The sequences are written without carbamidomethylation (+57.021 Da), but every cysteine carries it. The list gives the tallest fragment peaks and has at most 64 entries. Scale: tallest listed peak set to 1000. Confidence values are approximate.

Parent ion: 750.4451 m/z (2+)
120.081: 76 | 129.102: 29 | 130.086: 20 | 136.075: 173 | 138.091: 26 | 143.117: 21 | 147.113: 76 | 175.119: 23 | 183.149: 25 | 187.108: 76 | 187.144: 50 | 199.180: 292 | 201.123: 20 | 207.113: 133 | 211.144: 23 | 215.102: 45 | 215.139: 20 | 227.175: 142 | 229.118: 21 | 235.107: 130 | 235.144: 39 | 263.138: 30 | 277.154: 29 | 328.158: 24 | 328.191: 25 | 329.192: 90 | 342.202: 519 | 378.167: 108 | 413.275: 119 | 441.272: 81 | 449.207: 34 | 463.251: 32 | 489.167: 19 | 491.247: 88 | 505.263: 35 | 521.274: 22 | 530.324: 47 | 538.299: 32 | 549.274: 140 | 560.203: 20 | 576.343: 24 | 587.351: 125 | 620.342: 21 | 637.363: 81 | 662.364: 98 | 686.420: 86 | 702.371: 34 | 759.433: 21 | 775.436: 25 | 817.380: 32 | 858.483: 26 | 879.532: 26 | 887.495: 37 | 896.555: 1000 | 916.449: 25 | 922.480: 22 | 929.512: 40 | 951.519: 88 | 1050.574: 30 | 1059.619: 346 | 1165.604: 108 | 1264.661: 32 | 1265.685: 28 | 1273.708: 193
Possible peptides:
* LIDVYPLVGGNVIK [0.99]
Calculated monoisotopic mass: 1498.8759 Da | Mass error: -0.2 ppm | Explained intensity: 70% | Bonds covered: 8 of 13 | Order not shown by the fragments: P6-L7, G10-I13
Ions assigned: y9 = 896.555, b3 = 342.202, y10 = 1059.619, a2 = 199.180, y12 = 1273.708, imm Y = 136.075, b2 = 227.175, y6 = 587.351, a4 = 413.275, DVY internal = 378.167, IDVY internal = 491.247, y7 = 686.420, b4 = 441.272, y12++ = 637.363, y1 = 147.113, DV-CO internal = 187.108, y5 = 530.324, DV internal = 215.102, VY-CO internal = 235.144, PLVGGN internal = 538.299, VY internal = 263.138, y1-H2O = 129.102, y9-NH3 = 879.532, PL-CO internal = 183.149, PL internal = 211.144, ID internal = 229.118, y1-NH3 = 130.086, ID-CO internal = 201.123

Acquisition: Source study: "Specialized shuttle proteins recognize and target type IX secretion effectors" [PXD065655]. The sample was taken from Flavobacterium johnsoniae. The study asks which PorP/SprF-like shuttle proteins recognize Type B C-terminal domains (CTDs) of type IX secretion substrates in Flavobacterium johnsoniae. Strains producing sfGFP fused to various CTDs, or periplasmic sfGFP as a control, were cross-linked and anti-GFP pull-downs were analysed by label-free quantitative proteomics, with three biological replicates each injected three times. Experimental condition: strain: CJ1827 (streptomycin-resistant derivative of ATCC 17061); material: cell lysate; medium: Casitone Yeast Extract (CYE); extract: anti-GFP co-immunoprecipitation after DSSO cross-linking. Proteins were subjected to digestion with trypsin. Mass spectrometer: Q Exactive Plus. Where isotope peaks gave a fragment's charge, it was converted to its singly charged m/z.